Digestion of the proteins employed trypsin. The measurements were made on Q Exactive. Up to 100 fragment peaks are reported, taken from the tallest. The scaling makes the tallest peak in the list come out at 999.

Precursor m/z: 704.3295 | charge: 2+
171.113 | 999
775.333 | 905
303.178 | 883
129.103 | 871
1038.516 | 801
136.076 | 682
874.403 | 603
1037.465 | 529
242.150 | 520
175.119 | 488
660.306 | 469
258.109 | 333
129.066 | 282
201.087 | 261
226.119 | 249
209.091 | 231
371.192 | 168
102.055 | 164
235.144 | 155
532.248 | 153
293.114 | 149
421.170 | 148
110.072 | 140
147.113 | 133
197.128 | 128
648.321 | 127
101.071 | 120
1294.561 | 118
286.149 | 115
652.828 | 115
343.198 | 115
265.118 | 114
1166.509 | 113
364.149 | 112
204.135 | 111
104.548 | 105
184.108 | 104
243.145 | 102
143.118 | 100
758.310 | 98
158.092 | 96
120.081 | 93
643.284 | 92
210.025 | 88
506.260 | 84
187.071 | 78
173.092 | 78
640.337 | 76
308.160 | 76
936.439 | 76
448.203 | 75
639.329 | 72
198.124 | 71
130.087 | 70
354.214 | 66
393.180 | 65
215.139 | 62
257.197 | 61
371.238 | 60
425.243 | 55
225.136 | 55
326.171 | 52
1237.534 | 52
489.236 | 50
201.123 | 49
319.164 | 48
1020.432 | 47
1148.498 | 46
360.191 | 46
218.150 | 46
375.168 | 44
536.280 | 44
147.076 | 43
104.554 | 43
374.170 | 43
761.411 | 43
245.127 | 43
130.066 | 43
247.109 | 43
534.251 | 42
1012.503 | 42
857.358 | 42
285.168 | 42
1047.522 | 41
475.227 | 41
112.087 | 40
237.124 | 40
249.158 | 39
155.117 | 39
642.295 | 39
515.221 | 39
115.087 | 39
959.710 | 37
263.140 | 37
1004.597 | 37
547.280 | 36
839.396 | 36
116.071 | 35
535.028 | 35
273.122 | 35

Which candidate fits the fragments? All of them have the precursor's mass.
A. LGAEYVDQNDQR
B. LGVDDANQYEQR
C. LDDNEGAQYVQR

A, namely LGAEYVDQNDQR. Per candidate, the matched b and y ions number 14 for A, 5 for B and 3 for C.

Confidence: 99%
Explained peaks: Imm-Q 101.071, Imm-E 102.055, Imm-R-NH3 112.087, internal GA 129.066, Imm-Y 136.076, a2 143.118, y1-NH3 158.092, b2 171.113, internal AE-CO 173.092, y1 175.119, internal AE 201.087, internal YV-CO 235.144, b3 242.150, internal GAE 258.109, internal YV 263.140, internal EY-CO 265.118, y2-H2O 285.168, y2-NH3 286.149, internal EY 293.114, y2 303.178, a4 343.198, internal AEY 364.149, b4 371.192, internal GAEY 421.170, a5 506.260, y4-NH3 515.221, y4 532.248, b5 534.251, y5-H2O 642.295, y5-NH3 643.284, y5 660.306, y6-NH3 758.310, y6 775.333, y7 874.403, y8-NH3 1020.432, y8 1037.465, y9-H2O 1148.498, y9 1166.509, y10 1237.534, y11 1294.561